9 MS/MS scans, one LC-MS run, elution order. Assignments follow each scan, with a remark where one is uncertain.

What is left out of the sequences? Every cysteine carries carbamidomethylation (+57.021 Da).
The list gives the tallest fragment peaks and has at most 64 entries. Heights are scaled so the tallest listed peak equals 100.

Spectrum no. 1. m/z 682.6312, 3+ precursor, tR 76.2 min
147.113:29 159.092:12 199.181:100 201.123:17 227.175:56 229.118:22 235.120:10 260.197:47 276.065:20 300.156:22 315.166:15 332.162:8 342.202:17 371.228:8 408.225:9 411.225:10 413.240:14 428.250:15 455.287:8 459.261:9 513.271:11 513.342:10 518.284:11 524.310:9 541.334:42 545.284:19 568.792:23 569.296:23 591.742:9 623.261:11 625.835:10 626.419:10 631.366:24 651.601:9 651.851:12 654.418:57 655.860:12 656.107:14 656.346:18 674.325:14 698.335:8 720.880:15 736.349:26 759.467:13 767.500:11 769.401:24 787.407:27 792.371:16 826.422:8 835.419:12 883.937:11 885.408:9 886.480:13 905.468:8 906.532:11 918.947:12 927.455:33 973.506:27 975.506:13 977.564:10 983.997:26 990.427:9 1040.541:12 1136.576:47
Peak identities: 623.261: y5; 736.349: y6 +L; 835.419: y7 +V; 698.335: y12^2; 792.371: y14^2 +ST; 885.408: y15^2 +W; 276.065: b2 +DC; 159.092: immonium W
Proposed peptide: DCWSTHSQAHVLEMMGR selected as M+1
Confidence: strong
Elemental formula: C84H129N27O27S3 | Monoisotopic mass: 2043.8713 Da | Bond coverage: 6 of 16 | Measured neutral mass: 2044.872 Da (M+1 peak) | Order not fixed by the main ion series: D1-C2, S4-T5, H6-H10, E13-R17

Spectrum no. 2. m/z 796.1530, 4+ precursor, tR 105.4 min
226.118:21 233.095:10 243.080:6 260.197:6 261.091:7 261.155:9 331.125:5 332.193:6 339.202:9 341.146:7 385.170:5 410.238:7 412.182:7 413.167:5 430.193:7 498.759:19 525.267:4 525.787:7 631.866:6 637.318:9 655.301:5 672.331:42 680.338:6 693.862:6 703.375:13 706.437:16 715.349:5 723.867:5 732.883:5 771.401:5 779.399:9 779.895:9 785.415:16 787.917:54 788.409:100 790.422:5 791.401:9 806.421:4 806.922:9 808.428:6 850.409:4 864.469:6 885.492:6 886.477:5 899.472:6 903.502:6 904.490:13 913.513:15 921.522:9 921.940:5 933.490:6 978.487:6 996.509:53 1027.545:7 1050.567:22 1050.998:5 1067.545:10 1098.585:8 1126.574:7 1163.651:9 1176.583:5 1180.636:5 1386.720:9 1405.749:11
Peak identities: 771.401: y7; 996.509: y9 +PQ; 498.759: y9^2; 1067.545: y10 +A; 1180.636: y11 +L; 1405.749: y13 +PQ; 703.375: y13^2; 261.091: b2 +EM; 525.267: y10-18^2; 243.080: b2-18; 233.095: a2; 791.401: p-18^4; 339.202: int. LPQ; 341.146: int. PNE; 410.238: int. PQLA; 412.182: int. APQD
Proposed peptide: EMEPLGWIHTQPNELPQLAPQDVTTHAK selected as M+1
Confidence: strong
Elemental formula: C141H218N38O44S | Monoisotopic mass: 3179.5710 Da | Bond coverage: 6 of 27 | Measured neutral mass: 3180.583 Da (M+1 peak) | Order not fixed by the main ion series: E1-M2, E3-L15, P16-Q17, P20-Q21, D22-K28

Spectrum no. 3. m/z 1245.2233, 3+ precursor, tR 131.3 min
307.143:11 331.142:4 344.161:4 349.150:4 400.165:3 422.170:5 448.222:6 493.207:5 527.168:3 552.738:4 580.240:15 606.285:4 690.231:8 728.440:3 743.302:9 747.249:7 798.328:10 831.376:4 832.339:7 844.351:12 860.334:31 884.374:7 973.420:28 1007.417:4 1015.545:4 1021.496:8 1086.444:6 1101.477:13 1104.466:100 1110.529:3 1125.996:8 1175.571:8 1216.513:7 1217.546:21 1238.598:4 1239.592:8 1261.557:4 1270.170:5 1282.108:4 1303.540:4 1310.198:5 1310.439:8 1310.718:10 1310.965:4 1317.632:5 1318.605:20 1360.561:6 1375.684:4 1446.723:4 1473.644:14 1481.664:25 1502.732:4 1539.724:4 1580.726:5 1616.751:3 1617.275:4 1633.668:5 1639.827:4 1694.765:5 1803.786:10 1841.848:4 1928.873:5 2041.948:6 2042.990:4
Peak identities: 307.143: y2 +CK; 422.170: y3 +D; 493.207: y4 +A; 580.240: y5 +S; 743.302: y6 +Y; 844.351: y7 +T; 1007.417: y8 +Y; 1104.466: y9 +P; 552.738: y9^2; 1217.546: y10 +L; 1318.605: y11 +T; 1481.664: y12 +Y; 1580.726: y13 +V; 1694.765: y14 +N; 1841.848: y15 +F; 1928.873: y16 +S; 2041.948: y17 +L; 527.168: b4; 690.231: b5 +Y; 747.249: b6 +G; 860.334: b7 +I; 973.420: b8 +I; 1101.477: b9 +Q; 1216.513: b10 +D; 1303.540: b11 +S; 1360.561: b12 +G; 1473.644: b13 +I; 1633.668: b14 +C; 1803.786: b16 +GL; 1125.996: b20^2; 1086.444: y9-18; 832.339: a7; 331.142: int. GIC; 349.150: int. SFN; 448.222: int. SFNV
Proposed peptide: HDNCYGIIQDSGICGLSFNVYTLPYTYSADCK selected as M+2
Confidence: very strong
Elemental formula: C163H239N41O54S3 | Monoisotopic mass: 3730.6378 Da | Bond coverage: 27 of 31 | Measured neutral mass: 3732.648 Da (M+2 peak) | Order not fixed by the main ion series: H1-C4, C31-K32

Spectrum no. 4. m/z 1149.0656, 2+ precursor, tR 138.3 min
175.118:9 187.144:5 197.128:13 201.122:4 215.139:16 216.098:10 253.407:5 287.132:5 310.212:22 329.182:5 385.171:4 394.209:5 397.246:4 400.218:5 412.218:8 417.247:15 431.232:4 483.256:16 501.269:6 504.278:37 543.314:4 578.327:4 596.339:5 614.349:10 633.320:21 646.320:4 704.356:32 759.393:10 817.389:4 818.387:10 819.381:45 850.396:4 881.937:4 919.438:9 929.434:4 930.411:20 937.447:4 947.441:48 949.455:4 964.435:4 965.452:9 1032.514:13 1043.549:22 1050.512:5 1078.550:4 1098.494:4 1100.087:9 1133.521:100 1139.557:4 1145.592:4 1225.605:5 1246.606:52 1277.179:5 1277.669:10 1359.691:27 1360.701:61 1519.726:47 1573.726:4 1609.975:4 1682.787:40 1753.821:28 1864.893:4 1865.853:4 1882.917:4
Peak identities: 417.247: y4; 504.278: y5 +S; 633.320: y6 +E; 704.356: y7 +A; 819.381: y8 +D; 947.441: y9 +Q; 1133.521: y10 +W; 1246.606: y11 +L; 1359.691: y12 +L; 1519.726: y13 +C; 1682.787: y14 +Y; 1753.821: y15 +A; 215.139: b2 +LT; 543.314: b5 +LSQ; 614.349: b6 +A; 937.447: b8 +YC; 400.218: y4-17; 929.434: y9-18; 930.411: y9-17; 197.128: b2-18; 310.212: b3-18; 397.246: b4-18; 596.339: b6-18; 919.438: b8-18; 1032.514: b9-18; 1145.592: b10-18; 187.144: a2; 1139.557: p-18^2; 201.122: int. LS; 216.098: int. SQ; 287.132: int. SQA; 329.182: int. LSQ; 1360.701: y12 13C
Proposed peptide: LTLSQAYCLLWQDAESGNVK selected as M+1
Confidence: very strong
Elemental formula: C101H158N26O33S | Monoisotopic mass: 2295.1205 Da | Bond coverage: 13 of 19 | Measured neutral mass: 2296.117 Da (M+1 peak) | Order not fixed by the main ion series: L1-T2, L3-Q5, G17-K20

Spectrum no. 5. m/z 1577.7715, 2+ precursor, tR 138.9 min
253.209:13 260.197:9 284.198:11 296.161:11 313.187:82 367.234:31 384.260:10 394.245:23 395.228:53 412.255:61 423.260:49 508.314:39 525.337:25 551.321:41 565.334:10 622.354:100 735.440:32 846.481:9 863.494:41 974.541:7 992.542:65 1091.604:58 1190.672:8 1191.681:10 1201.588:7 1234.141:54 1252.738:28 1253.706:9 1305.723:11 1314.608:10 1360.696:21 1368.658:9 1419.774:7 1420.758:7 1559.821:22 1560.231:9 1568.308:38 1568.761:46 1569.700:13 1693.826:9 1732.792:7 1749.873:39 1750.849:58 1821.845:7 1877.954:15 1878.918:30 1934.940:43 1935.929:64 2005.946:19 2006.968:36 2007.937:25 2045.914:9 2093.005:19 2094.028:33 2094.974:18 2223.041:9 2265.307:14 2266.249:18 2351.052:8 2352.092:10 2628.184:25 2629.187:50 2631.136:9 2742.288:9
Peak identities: 260.197: y2 +LK; 423.260: y3 +Y; 551.321: y4 +Q; 622.354: y5 +A; 735.440: y6 +L; 863.494: y7 +Q; 992.542: y8 +E; 1091.604: y9 +V; 1190.672: y10 +V; 1305.723: y11 +N[+0.9840]; 1693.826: y14 +NCN; 1750.849: y15 +G; 1878.918: y17 +GA; 1935.929: y18 +G; 2006.968: y19 +A; 2094.028: y20 +S; 2223.041: y21 +E; 2352.092: y22 +E; 2629.187: y25 +GGY; 2742.288: y26 +I; 313.187: b3 +QAL; 412.255: b4 +V; 525.337: b5 +I; 846.481: y7-17; 974.541: y8-18; 296.161: b3-17; 394.245: b4-18; 395.228: b4-17; 508.314: b5-17; 565.334: b6-17; 1201.588: b12-17; 2045.914: b21-17; 384.260: a4; 1568.761: p-17^2; 284.198: int. ALV; 1191.681: y10 13C
Proposed peptide: QALVIGGYEESAGGAGNCNN[+0.9840]VVEQLAQYLK selected as M+1
Confidence: weak
Close rivals: QALVIGGYEESAGGAGNCN[+0.9840]NVVEQLAQYLK selected as M+1 (very weak); QALVIGGYEESAGGAGN[+0.9840]CNNVVEQLAQYLK selected as M+1 (very weak); QALVIGGYEESAGGAGNCNNVVEQLAQYLK selected as M+2 (very weak)
Either deamidation, or the instrument picked a heavier isotope.
Measured neutral mass: 3153.528 Da (M+1 peak)

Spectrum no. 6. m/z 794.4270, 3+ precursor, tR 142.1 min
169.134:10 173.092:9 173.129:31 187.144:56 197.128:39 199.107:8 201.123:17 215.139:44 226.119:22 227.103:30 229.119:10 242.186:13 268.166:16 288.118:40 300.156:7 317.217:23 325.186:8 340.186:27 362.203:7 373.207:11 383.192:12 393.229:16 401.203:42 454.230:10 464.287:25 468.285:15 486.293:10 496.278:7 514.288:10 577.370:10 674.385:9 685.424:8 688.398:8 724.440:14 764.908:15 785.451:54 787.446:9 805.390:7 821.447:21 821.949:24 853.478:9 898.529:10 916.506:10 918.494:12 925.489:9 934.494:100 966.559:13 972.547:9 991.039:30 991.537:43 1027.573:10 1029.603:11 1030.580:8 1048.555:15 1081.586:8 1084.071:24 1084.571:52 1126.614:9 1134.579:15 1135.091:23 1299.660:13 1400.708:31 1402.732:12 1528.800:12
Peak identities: 317.217: y3 +GIK; 464.287: y4 +F; 577.370: y5 +L; 724.440: y6 +F; 966.559: y8 +LE; 1081.586: y9 +D; 1299.660: y10 +W[+31.9898]; 1400.708: y11 +T; 821.447: y13^2 +LK; 934.494: y15^2 +PE; 991.039: y16^2 +L; 1048.555: y17^2 +D; 1084.071: y18^2 +A; 1134.579: y19^2 +T; 215.139: b2 +LT; 401.203: b4 +AD; 514.288: b5 +L; 853.478: b8 +PEL; 1528.800: b13; 764.908: b13^2; 242.186: y2-18; 925.489: y15-18^2; 197.128: b2-18; 268.166: b3-18; 383.192: b4-18; 496.278: b5-18; 187.144: a2; 373.207: a4; 486.293: a5; 173.092: int. TA; 199.107: int. PE-28; 201.123: int. DL-28; 227.103: int. PE; 229.119: int. DL; 288.118: int. TAD; 300.156: int. ADL; 340.186: int. LPE; 468.285: int. PELK; 821.949: y13^2 13C; 991.537: y16^2 13C; 1084.571: y18^2 13C; 1135.091: y19^2 13C
Proposed peptide: LTADLPELKTW[+31.9898]DLEFLFGIK
Confidence: strong
Elemental formula: C113H173N23O33 | Monoisotopic mass: 2380.2566 Da | Bond coverage: 16 of 19 | Measured neutral mass: 2380.259 Da | Order not fixed by the main ion series: P6-E7, G18-K20

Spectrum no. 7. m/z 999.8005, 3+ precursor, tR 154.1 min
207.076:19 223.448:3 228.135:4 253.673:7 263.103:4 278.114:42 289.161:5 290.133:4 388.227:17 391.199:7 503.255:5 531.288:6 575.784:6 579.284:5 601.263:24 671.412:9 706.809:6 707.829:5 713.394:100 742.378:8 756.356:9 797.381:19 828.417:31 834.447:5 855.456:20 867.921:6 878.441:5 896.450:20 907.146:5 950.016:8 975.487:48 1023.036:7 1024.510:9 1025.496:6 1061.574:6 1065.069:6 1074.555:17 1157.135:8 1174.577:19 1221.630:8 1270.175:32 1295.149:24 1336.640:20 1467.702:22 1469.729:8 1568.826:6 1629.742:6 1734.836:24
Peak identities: 289.161: y2 +NR; 388.227: y3 +V; 503.255: y4 +D; 713.394: y6 +PL; 828.417: y7 +D; 975.487: y8 +F; 1074.555: y9 +V; 1221.630: y10 +F; 1336.640: y11 +D; 1467.702: y12 +M; 601.263: b6; 797.381: b8 +PV; 896.450: b9 +V; 1025.496: b10 +Q[+0.9840]; 878.441: b9-18; 263.103: int. DF
Proposed peptide: LPDSGMPVVQ[+0.9840]CGSTVMDFVFDPLDVNR selected as M+1
Confidence: weak
Close rivals: LPDSGMPVVQCGSTVMDFVFDPLDVNR selected as M+2 (weak)
Either deamidation, or the instrument picked a heavier isotope.
Measured neutral mass: 2996.380 Da (M+1 peak)

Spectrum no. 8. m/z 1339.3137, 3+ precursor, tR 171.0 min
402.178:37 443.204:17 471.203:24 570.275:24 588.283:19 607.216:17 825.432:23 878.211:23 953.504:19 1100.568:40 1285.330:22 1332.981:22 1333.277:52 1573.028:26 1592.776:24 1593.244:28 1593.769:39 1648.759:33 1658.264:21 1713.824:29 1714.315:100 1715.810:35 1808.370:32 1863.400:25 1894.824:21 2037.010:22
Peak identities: 825.432: y7; 953.504: y8 +Q; 1100.568: y9 +F; 1592.776: y27^2; 1713.824: y29^2 +IE; 402.178: b3 +CLQ; 588.283: b5 +SV; 1863.400: b32^2; 1648.759: y28-17^2; 471.203: b4-18; 570.275: b5-18; 1332.981: p-17^3; 1714.315: y29^2 13C
Proposed peptide: CLQSVIEGCGEEFNEHITQDLLDLIFQALNHTNR selected as M+2
Confidence: weak
Measured neutral mass: 4014.919 Da (M+2 peak)

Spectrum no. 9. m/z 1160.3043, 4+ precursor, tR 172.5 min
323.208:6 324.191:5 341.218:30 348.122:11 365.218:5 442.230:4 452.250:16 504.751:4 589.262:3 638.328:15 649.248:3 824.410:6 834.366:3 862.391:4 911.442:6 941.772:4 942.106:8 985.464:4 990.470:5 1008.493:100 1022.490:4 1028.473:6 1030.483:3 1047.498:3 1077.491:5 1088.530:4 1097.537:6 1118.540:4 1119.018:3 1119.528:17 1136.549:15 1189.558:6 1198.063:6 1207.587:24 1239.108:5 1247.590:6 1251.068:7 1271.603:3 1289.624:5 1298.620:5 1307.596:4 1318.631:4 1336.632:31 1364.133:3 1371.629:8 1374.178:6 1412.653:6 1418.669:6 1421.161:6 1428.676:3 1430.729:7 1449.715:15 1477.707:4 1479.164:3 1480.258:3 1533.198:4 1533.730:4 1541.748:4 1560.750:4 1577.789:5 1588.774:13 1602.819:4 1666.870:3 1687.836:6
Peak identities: none made
Proposed peptide: not identified
Measured neutral mass: 4637.188 Da

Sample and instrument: Sample source (organism): Nematostella vectensis. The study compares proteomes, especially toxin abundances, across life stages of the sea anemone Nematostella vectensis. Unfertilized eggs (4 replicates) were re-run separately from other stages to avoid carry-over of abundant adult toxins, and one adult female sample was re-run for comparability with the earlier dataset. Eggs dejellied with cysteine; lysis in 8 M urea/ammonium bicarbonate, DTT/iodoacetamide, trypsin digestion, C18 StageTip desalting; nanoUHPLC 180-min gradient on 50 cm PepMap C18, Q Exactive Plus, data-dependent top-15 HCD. Proteins were cut into peptides with trypsin. Note that fragmentation was by HCD.